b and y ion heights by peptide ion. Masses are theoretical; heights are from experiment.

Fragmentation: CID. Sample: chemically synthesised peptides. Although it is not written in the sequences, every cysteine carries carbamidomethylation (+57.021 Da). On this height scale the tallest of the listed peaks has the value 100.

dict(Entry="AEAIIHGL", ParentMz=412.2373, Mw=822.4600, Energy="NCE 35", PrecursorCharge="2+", peakList={
    132.102: (3, "y_1"),
    189.123: (2, "y_2"),
    201.087: (47, "b_2"),
    272.124: (16, "b_3"),
    312.197: (5, "y_6 2+"),
    318.179: (2, "b_6 2+"),
    326.182: (8, "y_3"),
    346.690: (2, "b_7 2+"),
    376.719: (4, "y_7 2+"),
    385.208: (17, "b_4"),
    439.266: (33, "y_4"),
    498.292: (4, "b_5"),
    552.350: (53, "y_5"),
    623.388: (100, "y_6"),
    635.351: (4, "b_6")
})

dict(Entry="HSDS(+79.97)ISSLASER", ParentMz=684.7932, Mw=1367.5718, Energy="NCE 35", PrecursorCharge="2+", peakList={
    225.098: (20, "b_2"),
    304.162: (7, "y_2"),
    331.677: (2, "y_6 2+"),
    340.125: (23, "b_3"),
    354.123: (2, "b_6 2+"),
    375.193: (2, "y_7 2+"),
    391.194: (24, "y_3"),
    397.639: (20, "b_7 2+"),
    431.735: (22, "y_8 2+"),
    454.181: (13, "b_8 2+"),
    462.231: (17, "y_4"),
    489.700: (11, "b_9 2+"),
    507.124: (8, "b_4"),
    515.234: (8, "y_9 2+"),
    533.216: (11, "b_10 2+"),
    572.748: (13, "y_10 2+"),
    575.315: (18, "y_5"),
    597.737: (10, "b_11 2+"),
    616.264: (8, "y_11 2+"),
    620.208: (100, "b_5"),
    662.347: (68, "y_6"),
    707.240: (10, "b_6"),
    749.379: (51, "y_7"),
    794.272: (3, "b_7"),
    862.463: (36, "y_8"),
    907.356: (2, "b_8"),
    978.393: (10, "b_9"),
    1029.461: (16, "y_9"),
    1065.425: (3, "b_10"),
    1144.488: (6, "y_10"),
    1194.467: (8, "b_11"),
    1231.520: (10, "y_11")
})

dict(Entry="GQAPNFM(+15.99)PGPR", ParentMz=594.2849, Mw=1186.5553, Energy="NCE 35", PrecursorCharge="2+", peakList={
    186.087: (7, "b_2"),
    257.124: (15, "b_3"),
    272.172: (1, "y_2"),
    426.246: (37, "y_4"),
    466.226: (100, "y_8 2+"),
    501.745: (72, "y_9 2+"),
    573.281: (9, "y_5"),
    615.289: (4, "b_6"),
    720.350: (4, "y_6"),
    762.324: (23, "b_7"),
    834.393: (2, "y_7"),
    916.398: (2, "b_9"),
    931.445: (61, "y_8"),
    1002.483: (13, "y_9")
})

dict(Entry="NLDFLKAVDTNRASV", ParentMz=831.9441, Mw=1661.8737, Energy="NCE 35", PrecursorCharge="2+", peakList={
    276.155: (1, "y_3"),
    343.161: (7, "b_3"),
    432.257: (5, "y_4"),
    490.230: (14, "b_4"),
    530.791: (10, "y_10 2+"),
    546.299: (6, "y_5"),
    559.298: (9, "b_10 2+"),
    587.333: (4, "y_11 2+"),
    603.314: (24, "b_5"),
    616.320: (2, "b_11 2+"),
    647.347: (76, "y_6"),
    660.867: (36, "y_12 2+"),
    694.370: (19, "b_12 2+"),
    718.381: (33, "y_13 2+"),
    729.889: (15, "b_13 2+"),
    731.409: (19, "b_6"),
    762.374: (56, "y_7"),
    773.405: (46, "b_14 2+"),
    774.923: (23, "y_14 2+"),
    802.446: (33, "b_7"),
    861.442: (52, "y_8"),
    901.514: (16, "b_8"),
    932.480: (100, "y_9"),
    1016.541: (39, "b_9"),
    1060.575: (56, "y_10"),
    1117.589: (1, "b_10"),
    1173.659: (15, "y_11"),
    1231.632: (3, "b_11"),
    1320.727: (6, "y_12"),
    1435.754: (8, "y_13")
})